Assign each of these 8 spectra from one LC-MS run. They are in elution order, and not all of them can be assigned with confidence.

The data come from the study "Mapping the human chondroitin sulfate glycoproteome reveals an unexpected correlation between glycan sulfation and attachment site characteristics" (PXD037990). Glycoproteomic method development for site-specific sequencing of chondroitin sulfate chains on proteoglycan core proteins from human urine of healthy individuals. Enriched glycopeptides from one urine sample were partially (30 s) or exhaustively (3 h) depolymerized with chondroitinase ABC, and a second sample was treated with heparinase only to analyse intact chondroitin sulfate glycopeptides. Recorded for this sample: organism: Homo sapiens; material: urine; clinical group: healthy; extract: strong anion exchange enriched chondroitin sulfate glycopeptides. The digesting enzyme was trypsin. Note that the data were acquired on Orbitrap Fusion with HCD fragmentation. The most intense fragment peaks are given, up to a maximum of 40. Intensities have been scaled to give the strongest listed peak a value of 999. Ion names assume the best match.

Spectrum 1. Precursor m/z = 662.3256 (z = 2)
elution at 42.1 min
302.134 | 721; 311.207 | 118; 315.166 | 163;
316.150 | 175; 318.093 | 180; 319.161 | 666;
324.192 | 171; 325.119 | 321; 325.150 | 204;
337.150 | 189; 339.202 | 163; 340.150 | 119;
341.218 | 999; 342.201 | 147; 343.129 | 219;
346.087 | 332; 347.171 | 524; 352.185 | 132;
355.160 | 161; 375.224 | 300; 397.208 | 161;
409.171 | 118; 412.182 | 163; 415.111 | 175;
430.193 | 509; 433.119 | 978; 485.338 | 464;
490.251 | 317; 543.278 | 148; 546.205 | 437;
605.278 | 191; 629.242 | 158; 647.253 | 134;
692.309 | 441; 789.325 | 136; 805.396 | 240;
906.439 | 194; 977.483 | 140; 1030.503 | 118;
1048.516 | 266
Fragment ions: int. LSD at 316.15 | int. SDD at 318.09 | int. DDD at 346.09 | b3 at 347.17 | y3 at 375.22 | int. SDDD at 433.12 | y4 at 490.25 | y5 at 605.28 | y6 at 692.31 | y7 at 805.40 | y8 at 906.44 | y9 at 977.48 | y10-H2O at 1030.50 | y10 at 1048.52
Leading candidate: FQAATLSDDDIK
Match probability: 99%
PTMs: none | Calculated mass: 1322.6354 Da | Share of listed intensity explained: 38% | Bonds covered: 8 of 11 | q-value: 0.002 | Peptide ends: one end was not made by the enzyme | Order not fixed by the main ion series: F1-Q2, D10-K12

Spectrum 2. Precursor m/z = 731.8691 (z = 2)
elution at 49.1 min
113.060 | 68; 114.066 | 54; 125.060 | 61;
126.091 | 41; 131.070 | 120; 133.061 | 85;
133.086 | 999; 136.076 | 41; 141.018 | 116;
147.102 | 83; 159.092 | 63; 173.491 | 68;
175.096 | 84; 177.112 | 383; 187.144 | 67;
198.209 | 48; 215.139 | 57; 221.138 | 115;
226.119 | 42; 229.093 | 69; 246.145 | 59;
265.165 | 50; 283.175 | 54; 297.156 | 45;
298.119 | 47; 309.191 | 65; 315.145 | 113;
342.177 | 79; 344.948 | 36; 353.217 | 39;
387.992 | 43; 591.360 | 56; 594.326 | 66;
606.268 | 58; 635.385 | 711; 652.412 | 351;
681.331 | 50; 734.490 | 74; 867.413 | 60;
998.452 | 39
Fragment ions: y1 at 133.06 | imm. Y at 136.08 | imm. W at 159.09 | y2 at 246.15 | b2-NH3 at 298.12 | b2 at 315.15 | b4 at 606.27
Leading candidate: WQYQPQATLTLN
Match probability: 65%

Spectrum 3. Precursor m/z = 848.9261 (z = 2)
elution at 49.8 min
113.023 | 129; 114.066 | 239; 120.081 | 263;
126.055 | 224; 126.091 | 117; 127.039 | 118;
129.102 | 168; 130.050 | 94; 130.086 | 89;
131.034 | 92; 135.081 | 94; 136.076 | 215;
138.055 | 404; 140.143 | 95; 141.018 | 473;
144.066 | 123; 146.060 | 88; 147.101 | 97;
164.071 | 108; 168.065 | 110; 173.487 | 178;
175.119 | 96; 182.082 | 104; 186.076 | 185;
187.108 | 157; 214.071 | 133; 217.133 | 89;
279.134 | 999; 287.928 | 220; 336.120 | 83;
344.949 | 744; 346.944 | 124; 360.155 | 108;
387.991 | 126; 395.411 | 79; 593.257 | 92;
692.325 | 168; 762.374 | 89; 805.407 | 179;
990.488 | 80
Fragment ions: imm. Y at 136.08 | y1-H2O at 164.07 | y1 at 182.08 | y2 at 279.13 | int. GYD at 336.12 | b5 at 593.26 | b6 at 692.33 | b7 at 805.41
Leading candidate: KEGYDVILDANTVPY
Match probability: 90%
PTMs: none | Calculated mass: 1695.8356 Da | Share of listed intensity explained: 26% | Bonds covered: 5 of 14 | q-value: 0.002 | Peptide ends: one end was not made by the enzyme | Order not fixed by the main ion series: K1-D5, L8-V13

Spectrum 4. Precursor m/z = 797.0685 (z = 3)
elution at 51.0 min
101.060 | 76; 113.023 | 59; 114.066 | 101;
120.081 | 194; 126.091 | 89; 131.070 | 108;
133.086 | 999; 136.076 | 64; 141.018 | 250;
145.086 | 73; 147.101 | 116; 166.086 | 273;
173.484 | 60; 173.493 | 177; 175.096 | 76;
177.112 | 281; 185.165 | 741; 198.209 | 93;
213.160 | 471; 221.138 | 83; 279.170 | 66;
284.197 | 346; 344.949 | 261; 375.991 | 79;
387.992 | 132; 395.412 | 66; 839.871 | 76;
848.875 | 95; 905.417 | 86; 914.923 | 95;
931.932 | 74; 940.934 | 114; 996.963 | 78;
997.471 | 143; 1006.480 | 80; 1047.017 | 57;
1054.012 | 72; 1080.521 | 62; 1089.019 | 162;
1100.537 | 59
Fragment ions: imm. F at 120.08 | y1 at 166.09 | a2 at 185.17 | b2 at 213.16 | y2 at 279.17 | b3 at 284.20 | y18(2+) at 996.96 | y18(2+) iso1 at 997.47 | b20-H2O(2+) at 1047.02 | y20(2+) at 1089.02
Leading candidate: VIALGSGIENDDKQHTTETTLF
Match probability: 90%
PTMs: none | Calculated mass: 2388.1809 Da | Share of listed intensity explained: 38% | Bonds covered: 5 of 21 | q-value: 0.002 | Peptide ends: one end was not made by the enzyme | Order not fixed by the main ion series: V1-I2, G5-T20

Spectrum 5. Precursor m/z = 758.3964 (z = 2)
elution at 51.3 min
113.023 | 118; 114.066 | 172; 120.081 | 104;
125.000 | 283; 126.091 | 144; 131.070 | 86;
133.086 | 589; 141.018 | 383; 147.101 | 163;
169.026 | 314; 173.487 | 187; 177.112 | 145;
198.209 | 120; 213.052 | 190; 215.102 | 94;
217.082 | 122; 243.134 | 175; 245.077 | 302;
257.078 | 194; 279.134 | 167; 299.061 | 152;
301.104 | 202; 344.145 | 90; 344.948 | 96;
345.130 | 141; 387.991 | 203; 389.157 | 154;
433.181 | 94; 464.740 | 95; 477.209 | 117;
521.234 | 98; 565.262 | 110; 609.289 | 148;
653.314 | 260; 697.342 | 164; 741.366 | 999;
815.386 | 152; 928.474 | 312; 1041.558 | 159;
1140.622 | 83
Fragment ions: y2-H2O at 243.13 | b8(2+) at 464.74 | b7 at 815.39 | b8 at 928.47 | b9 at 1041.56 | b10 at 1140.62
Leading candidate: NSLKEENLLVDEI
Match probability: 65%

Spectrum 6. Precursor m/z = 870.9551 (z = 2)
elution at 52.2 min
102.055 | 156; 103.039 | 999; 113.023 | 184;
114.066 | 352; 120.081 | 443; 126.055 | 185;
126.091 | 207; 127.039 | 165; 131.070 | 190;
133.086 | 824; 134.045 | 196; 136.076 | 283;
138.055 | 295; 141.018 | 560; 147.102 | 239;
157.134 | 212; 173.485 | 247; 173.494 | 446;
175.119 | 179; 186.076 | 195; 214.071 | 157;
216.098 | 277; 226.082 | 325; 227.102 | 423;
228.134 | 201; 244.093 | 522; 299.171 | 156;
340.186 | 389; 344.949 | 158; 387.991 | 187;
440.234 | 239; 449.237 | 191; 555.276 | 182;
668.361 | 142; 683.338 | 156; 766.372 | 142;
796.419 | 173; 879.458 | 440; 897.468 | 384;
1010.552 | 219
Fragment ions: imm. E at 102.06 | y1 at 134.05 | b3 at 340.19 | b6 at 668.36 | b7 at 796.42 | b8-H2O at 879.46 | b8 at 897.47 | b9 at 1010.55
Leading candidate: IPELSQQTLVALNEAD
Match probability: 90%
PTMs: none | Calculated mass: 1739.8941 Da | Share of listed intensity explained: 18% | Bonds covered: 6 of 15 | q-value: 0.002 | Peptide ends: one end was not made by the enzyme | Order not fixed by the main ion series: I1-E3, L4-Q6, V10-A15

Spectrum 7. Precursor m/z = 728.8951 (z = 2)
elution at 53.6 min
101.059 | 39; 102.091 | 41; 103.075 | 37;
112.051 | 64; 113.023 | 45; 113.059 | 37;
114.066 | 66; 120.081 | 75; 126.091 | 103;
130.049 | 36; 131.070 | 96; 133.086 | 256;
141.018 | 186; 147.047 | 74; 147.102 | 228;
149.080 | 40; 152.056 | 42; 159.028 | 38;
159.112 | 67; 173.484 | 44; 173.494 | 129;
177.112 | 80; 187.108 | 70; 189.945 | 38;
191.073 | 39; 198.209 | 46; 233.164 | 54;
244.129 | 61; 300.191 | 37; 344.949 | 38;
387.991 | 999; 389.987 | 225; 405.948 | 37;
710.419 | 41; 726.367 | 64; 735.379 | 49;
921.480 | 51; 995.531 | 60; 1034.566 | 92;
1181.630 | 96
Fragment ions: imm. F at 120.08 | a2 at 159.11 | b2 at 187.11 | b3 at 300.19 | b9 at 921.48 | b10 at 1034.57 | b11 at 1181.63
Leading candidate: SVLAADNHLIFIGS
Match probability: 70%

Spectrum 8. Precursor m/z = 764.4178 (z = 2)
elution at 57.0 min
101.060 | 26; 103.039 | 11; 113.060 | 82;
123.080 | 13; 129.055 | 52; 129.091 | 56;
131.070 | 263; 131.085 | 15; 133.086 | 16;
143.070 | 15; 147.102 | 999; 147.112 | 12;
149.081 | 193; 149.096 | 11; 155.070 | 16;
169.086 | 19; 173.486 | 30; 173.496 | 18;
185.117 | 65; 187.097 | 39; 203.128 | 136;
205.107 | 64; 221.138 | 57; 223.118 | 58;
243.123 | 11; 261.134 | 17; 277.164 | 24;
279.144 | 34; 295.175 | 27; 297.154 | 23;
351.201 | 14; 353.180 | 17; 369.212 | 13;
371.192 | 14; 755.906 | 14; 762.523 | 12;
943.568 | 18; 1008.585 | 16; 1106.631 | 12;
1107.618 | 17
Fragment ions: none
Leading candidate: unassigned